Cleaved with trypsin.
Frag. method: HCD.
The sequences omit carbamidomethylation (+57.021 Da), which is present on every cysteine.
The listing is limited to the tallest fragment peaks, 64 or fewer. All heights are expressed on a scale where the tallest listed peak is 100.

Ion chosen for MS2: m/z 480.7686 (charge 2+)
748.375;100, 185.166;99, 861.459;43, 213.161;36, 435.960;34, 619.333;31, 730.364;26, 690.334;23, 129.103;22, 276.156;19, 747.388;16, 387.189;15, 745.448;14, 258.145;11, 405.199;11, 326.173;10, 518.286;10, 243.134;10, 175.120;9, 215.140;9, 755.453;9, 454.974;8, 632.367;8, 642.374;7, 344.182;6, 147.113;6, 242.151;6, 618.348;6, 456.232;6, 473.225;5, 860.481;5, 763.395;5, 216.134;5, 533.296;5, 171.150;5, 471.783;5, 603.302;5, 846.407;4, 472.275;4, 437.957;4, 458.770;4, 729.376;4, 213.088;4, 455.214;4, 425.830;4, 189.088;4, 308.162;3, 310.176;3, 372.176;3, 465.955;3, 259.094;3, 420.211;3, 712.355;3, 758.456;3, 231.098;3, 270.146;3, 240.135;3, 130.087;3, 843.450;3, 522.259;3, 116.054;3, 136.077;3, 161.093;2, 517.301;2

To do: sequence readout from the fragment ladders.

Neutral mass 959.523 Da (precursor m/z 480.7686, 2+).

y ions, from the C-terminus, starting at water plus a proton (19.018):
y1 147.113: +128.095 = K
y2 276.156: +129.043 = E
y3 405.199: +129.043 = possibly E
y4 518.286: +113.087 = L/I
y5 619.333: +101.047 = T
y6 748.375: +129.042 = E
y7 861.459: +113.084 = L/I
Difference between MH+ and the last y ion: 99.07 = V

Result: VLETL<129.043>EK, incomplete where a mass is shown. L is written for L/I.

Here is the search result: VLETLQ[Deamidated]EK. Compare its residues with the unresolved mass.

Q[Deamidated] accounts for the 129.043 gap (calc. 129.043).
Its calculated mass is 959.518 Da, and the precursor gives 959.523.

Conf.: almost certain
Interpreted peaks: y1-H2O (129.103), y1-NH3 (130.087), y1 (147.113), a2 (185.166), internal ET-H2O (213.088), b2 (213.161), internal TL (215.140), internal ET (231.098), internal LE (243.134), y2-H2O (258.145), internal Q[Deamidated]E (259.094), y2 (276.156), internal LET-H2O (326.173), internal LET (344.182), internal LQ[Deamidated]E (372.176), y3-H2O (387.189), y3 (405.199), internal ETLQ[Deamidated] (473.225), y4 (518.286), y5 (619.333), y6-H2O (730.364), y6 (748.375), y7-H2O (843.450), y7 (861.459)